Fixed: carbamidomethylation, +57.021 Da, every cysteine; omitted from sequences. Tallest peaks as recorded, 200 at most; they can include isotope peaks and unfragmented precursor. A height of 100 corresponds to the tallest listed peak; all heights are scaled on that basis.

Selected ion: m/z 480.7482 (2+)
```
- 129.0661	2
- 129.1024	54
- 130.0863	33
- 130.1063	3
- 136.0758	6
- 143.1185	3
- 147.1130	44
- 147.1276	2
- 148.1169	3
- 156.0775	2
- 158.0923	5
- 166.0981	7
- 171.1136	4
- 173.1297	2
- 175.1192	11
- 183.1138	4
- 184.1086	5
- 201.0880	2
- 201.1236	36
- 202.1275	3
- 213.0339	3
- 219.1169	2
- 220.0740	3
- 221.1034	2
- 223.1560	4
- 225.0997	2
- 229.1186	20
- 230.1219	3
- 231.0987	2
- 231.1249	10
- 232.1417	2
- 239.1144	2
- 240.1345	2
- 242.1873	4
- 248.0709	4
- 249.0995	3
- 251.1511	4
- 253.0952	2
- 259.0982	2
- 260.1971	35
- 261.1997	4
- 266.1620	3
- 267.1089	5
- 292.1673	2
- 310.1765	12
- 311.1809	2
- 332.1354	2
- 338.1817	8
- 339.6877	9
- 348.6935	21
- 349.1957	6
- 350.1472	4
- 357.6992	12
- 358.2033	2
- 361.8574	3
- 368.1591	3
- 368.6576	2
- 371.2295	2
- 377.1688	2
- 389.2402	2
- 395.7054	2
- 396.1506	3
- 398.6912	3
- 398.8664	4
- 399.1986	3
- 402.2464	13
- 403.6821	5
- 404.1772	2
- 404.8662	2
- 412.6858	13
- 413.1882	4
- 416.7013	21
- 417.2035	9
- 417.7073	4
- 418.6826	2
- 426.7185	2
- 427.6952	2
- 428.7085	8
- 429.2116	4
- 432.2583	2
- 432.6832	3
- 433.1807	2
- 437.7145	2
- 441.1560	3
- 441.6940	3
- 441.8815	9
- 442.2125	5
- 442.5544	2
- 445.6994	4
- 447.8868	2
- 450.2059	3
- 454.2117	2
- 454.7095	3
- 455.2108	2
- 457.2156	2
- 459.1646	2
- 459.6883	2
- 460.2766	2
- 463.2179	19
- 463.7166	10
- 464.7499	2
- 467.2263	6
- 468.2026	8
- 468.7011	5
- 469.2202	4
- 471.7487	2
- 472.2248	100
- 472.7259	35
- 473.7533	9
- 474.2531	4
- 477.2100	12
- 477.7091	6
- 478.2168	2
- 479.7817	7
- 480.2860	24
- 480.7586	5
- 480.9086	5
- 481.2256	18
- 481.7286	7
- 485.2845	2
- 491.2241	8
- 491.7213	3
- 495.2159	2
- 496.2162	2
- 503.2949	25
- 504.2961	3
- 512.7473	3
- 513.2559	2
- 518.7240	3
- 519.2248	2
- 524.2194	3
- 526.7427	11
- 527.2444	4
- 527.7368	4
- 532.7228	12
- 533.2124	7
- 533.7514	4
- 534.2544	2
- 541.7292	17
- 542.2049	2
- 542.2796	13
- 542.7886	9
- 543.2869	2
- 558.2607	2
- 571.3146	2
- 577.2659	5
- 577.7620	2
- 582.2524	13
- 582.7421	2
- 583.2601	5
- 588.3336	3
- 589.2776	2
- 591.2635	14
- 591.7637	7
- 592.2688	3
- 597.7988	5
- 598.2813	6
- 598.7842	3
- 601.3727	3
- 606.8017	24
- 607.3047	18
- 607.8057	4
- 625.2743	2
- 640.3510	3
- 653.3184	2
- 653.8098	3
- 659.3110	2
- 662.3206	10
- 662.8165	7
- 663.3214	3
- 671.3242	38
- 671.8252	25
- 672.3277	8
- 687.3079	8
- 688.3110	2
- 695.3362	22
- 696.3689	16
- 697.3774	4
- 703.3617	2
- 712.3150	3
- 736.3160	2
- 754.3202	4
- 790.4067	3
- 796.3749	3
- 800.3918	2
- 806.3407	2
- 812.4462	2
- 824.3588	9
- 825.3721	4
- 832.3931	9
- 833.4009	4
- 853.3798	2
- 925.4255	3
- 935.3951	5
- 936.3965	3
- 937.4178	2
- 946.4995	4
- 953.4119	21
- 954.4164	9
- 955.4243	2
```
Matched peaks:
y1+ +R	175.1192
y2+ +Y	338.1817
y3+ +E	467.2263
y4+ +D	582.2524
y5+ +I	695.3362
y6+ +H	832.3931
y6++	416.7013
b2+ +KH	266.1620
y1-NH3+	158.0923
precursor-H2O++	471.7487
imm(Y)	136.0758
y6++ 13C	417.2035
y6++ 13C2	417.7073
y4+ 13C	583.2601
y6+ 13C	833.4009
Best match: KHIDEYR 0.90
Chemical formula: C42H65N13O13
Theoretical neutral mass: 959.4825 Da
Mass error: -0.7 ppm
Explained intensity: 9%
Backbone bonds with an ion: 6 of 6
Neutral mass: 959.482 Da
Peptide ends: one end was not made by the enzyme

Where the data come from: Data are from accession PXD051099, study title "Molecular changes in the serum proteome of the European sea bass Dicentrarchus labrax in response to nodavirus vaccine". The material is from Dicentrarchus labrax. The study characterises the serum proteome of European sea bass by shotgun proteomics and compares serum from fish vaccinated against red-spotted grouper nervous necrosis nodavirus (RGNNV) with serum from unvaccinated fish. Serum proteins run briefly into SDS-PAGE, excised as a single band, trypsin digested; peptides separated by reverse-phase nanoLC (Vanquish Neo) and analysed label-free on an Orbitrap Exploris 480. Sample conditions: material: blood serum. For digestion, trypsin was used. Which instrument? Orbitrap Exploris 480.